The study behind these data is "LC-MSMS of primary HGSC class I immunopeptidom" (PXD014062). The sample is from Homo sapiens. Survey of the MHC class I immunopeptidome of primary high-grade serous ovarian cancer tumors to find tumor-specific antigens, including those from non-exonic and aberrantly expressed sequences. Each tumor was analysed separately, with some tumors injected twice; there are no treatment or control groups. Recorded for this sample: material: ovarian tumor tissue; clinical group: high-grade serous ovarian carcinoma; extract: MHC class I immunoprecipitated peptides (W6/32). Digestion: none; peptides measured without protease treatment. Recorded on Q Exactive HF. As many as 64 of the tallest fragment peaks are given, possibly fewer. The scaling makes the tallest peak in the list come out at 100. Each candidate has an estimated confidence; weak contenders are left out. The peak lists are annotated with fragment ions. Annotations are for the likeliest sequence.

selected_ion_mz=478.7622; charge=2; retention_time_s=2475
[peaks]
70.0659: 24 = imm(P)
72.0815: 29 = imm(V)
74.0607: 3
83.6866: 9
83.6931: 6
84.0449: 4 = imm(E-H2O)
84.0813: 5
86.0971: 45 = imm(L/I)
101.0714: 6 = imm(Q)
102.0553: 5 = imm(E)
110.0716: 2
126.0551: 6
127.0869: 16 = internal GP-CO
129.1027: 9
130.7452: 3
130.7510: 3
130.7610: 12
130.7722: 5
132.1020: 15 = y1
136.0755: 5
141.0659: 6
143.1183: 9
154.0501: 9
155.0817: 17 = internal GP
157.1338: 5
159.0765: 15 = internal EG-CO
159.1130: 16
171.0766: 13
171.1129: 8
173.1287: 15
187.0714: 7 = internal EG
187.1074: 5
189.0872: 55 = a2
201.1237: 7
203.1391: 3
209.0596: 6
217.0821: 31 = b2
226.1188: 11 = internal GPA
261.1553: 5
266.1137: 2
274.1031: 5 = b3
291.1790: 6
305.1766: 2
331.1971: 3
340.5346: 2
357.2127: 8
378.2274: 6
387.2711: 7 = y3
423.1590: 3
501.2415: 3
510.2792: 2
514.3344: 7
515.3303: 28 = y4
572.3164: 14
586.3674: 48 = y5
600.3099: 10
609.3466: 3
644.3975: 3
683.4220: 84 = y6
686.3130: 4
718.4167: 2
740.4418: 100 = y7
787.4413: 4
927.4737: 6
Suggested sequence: SEGPAQRVL
Confidence: 99%
Chemical formula: C40H69N13O14
Monoisotopic mass: 955.5087 Da
Precursor mass error: +1.2 ppm
Matched intensity: 67%
Backbone bonds with an ion: 6 of 8
Protein match: Solute carrier family 12 member 8 (SLC12A8, A0AV02)
Location: 443-451
Species: Homo sapiens